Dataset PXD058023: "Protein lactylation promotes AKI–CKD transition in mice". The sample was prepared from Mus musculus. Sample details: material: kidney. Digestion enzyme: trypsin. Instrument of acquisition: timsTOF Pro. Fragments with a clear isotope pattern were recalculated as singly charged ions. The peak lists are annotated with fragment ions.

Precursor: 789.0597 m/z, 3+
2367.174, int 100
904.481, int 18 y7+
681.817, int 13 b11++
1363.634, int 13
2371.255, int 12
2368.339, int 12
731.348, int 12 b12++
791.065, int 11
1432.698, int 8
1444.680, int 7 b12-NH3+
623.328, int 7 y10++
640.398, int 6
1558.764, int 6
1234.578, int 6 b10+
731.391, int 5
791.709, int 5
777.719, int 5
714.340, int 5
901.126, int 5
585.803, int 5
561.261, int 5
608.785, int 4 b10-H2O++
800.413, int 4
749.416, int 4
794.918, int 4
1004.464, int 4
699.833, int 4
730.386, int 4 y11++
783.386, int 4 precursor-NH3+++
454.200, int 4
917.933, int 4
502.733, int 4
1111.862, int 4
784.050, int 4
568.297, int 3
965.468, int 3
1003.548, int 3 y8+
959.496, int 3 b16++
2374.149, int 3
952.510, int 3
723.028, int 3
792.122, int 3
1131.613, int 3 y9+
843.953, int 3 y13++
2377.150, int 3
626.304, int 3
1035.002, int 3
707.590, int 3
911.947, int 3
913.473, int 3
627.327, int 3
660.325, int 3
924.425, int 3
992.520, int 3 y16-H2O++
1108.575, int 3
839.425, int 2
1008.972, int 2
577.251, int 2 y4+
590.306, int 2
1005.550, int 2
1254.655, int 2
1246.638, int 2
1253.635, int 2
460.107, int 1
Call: EHPDAEVQK[hydroxyisobutyryl]NQVLTLEDWK, 35%; else another sequence or form, 65%